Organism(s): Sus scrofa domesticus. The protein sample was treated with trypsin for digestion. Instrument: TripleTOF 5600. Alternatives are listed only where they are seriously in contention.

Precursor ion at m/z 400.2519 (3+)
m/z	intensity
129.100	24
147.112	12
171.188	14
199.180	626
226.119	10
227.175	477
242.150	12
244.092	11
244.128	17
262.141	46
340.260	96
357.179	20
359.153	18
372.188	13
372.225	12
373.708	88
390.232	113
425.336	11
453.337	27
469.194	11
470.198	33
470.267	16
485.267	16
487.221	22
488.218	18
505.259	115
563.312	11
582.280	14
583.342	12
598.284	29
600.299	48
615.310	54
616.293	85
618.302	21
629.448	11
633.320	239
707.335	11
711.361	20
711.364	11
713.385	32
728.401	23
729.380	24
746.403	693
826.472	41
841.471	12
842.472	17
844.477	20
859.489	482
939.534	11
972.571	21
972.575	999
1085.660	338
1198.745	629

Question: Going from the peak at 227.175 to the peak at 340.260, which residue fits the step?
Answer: The two peaks differ by 113.085; this matches leucine or isoleucine (L/I), residue mass 113.084.

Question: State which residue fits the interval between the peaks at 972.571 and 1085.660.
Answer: The two peaks differ by 113.089; this matches leucine or isoleucine (L/I), residue mass 113.084.

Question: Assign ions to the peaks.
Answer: 147.112 y1 +K, 262.141 y2 +D, 390.232 y3 +K, 505.259 y4 +D, 633.320 y5 +Q, 746.403 y6 +L, 373.708 y6++, 859.489 y7 +L, 972.571 y8 +L, 1085.660 y9 +L, 227.175 b2 +LL, 340.260 b3 +L, 453.337 b4 +L, 244.128 y2-H2O, 372.225 y3-H2O, 615.310 y5-H2O, 616.293 y5-NH3, 728.401 y6-H2O, 729.380 y6-NH3, 841.471 y7-H2O, 842.472 y7-NH3, 199.180 a2, 1198.745 prec, 242.150 internal LQ, 244.092 internal QD, 357.179 internal LQD, 359.153 internal DKD, 372.188 internal QDK, 485.267 internal LQDK

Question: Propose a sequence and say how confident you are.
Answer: LLLLLQDKDK (confidence 99%)

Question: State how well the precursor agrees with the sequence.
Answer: m/z (calc) = 400.2517; error = +0.5 ppm.